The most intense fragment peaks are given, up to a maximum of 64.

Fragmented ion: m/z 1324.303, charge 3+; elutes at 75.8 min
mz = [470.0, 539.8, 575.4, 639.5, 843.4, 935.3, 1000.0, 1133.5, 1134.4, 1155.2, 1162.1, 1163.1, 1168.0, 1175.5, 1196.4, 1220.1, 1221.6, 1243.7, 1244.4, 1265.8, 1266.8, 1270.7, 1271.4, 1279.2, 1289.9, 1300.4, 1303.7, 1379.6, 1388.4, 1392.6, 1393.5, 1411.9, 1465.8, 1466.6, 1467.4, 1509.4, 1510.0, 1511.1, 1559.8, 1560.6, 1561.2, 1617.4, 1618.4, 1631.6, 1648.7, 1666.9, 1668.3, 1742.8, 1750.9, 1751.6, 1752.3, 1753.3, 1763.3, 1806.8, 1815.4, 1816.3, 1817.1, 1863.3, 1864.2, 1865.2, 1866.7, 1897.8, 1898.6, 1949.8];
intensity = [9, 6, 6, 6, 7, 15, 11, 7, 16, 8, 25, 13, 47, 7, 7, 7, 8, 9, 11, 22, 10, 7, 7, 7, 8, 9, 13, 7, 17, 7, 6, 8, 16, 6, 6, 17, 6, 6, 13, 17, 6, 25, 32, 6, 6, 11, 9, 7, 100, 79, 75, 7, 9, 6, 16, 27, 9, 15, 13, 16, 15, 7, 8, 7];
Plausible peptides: {"LQVEPAVDTSGVQC[+57.0215]YGPGIEGQGVFREATTEFSVDAR as its M+1 isotope": "90%"}
Molecular formula: C171H265N47O60S | Backbone bonds with an ion: 12 of 36 | Stretches of unproven order: L1-V3, P5-V7, G11-V12, Q13-Y15, P17-I19, E20-V24, F25-D35, A36-R37
Assignments: 470.0 = b4; 935.3 = y17 2+ or b9-H2O; 1000.0 = y18 2+; 1133.5 = y21 2+; 1134.4 = b22-H2O 2+; 1162.1 = y22 2+; 1168.0 = y33 3+; 1196.4 = b12; 1221.6 = b24 2+; 1243.7 = y23 2+ or y35 3+; 1465.8 = y27 2+; 1509.4 = y28 2+; 1559.8 = y29 2+; 1617.4 = y30 2+; 1666.9 = y31 2+ or y15-H2O; 1750.9 = y33 2+; 1815.4 = y34 2+; 1863.3 = b35 2+

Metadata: Digestion enzyme: trypsin. The fragments were produced by CID. Fragment m/z values are accurate only to about 0.5.